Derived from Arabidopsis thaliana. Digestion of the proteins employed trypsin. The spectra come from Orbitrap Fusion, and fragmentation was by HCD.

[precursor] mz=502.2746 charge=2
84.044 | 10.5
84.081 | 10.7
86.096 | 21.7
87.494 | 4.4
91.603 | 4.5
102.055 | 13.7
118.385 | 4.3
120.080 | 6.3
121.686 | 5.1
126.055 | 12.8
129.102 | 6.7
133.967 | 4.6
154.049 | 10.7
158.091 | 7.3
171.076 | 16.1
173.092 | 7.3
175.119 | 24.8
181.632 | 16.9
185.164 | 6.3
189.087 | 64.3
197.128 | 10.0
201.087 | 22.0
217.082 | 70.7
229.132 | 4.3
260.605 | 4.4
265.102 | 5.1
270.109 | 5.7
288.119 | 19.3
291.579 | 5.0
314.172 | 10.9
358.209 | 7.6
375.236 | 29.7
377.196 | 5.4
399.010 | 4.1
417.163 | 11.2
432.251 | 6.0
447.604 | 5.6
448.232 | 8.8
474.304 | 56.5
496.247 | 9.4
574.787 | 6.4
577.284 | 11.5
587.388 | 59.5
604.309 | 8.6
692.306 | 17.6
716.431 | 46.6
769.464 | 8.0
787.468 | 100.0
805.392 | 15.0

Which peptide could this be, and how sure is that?
SEAEIVSLR
Probability: 0.99

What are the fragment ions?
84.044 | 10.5 imm(E-H2O)
84.081 | 10.7 ?
86.096 | 21.7 imm(L/I)
87.494 | 4.4 ?
91.603 | 4.5 ?
102.055 | 13.7 imm(E)
118.385 | 4.3 ?
120.080 | 6.3 ?
121.686 | 5.1 ?
126.055 | 12.8 ?
129.102 | 6.7 ?
133.967 | 4.6 ?
154.049 | 10.7 ?
158.091 | 7.3 y1-NH3+
171.076 | 16.1 ?
173.092 | 7.3 internal EA-CO
175.119 | 24.8 y1+
181.632 | 16.9 ?
185.164 | 6.3 ?
189.087 | 64.3 a2+
197.128 | 10.0 ?
201.087 | 22.0 internal EA
217.082 | 70.7 b2+
229.132 | 4.3 ?
260.605 | 4.4 ?
265.102 | 5.1 ?
270.109 | 5.7 b3-H2O+
288.119 | 19.3 b3+
291.579 | 5.0 ?
314.172 | 10.9 internal AEI
358.209 | 7.6 y3-NH3+
375.236 | 29.7 y3+
377.196 | 5.4 ?
399.010 | 4.1 ?
417.163 | 11.2 b4+
432.251 | 6.0 ?
447.604 | 5.6 ?
448.232 | 8.8 ?
474.304 | 56.5 y4+
496.247 | 9.4 ?
574.787 | 6.4 ?
577.284 | 11.5 ?
587.388 | 59.5 y5+
604.309 | 8.6 ?
692.306 | 17.6 ?
716.431 | 46.6 y6+
769.464 | 8.0 y7-H2O+
787.468 | 100.0 y7+
805.392 | 15.0 ?

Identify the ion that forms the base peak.
At m/z 787.468 the ion is y7+, which denotes the last 7 residues (AEIVSLR), charge 1+.

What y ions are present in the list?
y1, y3, y4, y5, y6 and y7.

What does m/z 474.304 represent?
mz=474.304; ion=y4+; description=the last 4 residues (VSLR), charge 1+

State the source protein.
Serine/threonine-protein kinase 52 (CBC2, Q9FGB1), residues 120 to 128.